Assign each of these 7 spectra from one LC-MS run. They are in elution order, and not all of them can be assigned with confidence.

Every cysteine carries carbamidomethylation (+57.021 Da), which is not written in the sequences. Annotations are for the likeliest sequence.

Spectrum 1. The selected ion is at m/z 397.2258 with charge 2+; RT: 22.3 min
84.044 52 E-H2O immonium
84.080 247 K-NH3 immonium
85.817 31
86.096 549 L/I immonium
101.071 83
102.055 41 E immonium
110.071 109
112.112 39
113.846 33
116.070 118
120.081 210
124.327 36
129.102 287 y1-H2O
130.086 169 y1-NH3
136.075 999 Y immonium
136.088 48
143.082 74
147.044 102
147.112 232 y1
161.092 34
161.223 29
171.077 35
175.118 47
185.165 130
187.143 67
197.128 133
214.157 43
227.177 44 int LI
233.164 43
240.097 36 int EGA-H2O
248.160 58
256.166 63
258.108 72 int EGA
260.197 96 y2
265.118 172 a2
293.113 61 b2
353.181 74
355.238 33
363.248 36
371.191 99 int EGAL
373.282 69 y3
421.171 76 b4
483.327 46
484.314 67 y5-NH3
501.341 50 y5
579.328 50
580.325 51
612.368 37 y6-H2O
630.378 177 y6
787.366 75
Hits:
* YEGALIK: fair, 80%

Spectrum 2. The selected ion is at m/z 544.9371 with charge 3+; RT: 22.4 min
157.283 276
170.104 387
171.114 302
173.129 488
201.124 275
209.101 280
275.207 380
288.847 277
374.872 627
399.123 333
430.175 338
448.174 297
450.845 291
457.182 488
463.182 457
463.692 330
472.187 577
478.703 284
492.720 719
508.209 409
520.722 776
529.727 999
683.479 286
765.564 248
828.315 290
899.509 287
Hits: not identified

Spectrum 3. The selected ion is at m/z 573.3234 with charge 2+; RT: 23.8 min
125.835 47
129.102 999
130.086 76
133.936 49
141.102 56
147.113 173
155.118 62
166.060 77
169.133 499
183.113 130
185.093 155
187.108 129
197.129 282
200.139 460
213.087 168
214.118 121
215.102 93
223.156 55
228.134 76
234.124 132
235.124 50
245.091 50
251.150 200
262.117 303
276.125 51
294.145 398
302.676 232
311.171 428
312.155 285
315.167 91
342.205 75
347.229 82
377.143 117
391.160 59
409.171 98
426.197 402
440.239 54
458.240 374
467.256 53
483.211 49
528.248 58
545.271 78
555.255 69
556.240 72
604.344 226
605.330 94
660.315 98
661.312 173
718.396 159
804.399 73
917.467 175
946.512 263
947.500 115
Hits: no confident match

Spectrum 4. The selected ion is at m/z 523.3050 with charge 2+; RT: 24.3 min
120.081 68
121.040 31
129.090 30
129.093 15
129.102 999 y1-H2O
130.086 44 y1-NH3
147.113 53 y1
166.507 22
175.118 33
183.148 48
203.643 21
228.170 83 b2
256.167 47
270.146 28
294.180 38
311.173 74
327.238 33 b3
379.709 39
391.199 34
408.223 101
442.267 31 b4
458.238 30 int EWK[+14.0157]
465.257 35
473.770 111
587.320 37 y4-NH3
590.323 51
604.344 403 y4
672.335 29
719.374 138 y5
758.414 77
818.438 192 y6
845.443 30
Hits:
* KVVDEWK[+14.0157]K: fair, 80%

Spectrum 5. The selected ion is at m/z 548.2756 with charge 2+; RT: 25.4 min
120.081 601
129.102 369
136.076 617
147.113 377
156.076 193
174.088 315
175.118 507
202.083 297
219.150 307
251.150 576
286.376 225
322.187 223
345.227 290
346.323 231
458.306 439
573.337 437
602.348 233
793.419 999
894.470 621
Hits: none found

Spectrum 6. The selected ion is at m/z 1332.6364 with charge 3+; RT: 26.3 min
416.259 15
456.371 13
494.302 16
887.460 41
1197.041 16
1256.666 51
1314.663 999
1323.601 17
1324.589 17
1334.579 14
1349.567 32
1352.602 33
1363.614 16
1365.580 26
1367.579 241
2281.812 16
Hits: unknown

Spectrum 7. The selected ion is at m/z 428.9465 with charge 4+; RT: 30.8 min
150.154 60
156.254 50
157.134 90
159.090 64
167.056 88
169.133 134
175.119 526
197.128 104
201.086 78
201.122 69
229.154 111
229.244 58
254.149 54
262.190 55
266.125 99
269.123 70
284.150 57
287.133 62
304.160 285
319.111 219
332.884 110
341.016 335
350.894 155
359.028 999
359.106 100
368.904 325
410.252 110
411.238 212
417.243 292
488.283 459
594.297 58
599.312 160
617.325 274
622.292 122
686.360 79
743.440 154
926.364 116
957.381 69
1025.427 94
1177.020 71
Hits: unidentified

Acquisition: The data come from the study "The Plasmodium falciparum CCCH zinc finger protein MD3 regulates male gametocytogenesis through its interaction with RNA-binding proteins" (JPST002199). Conditions of this sample: organism: Plasmodium falciparum. The digestion used trypsin. Fragmentation = HCD.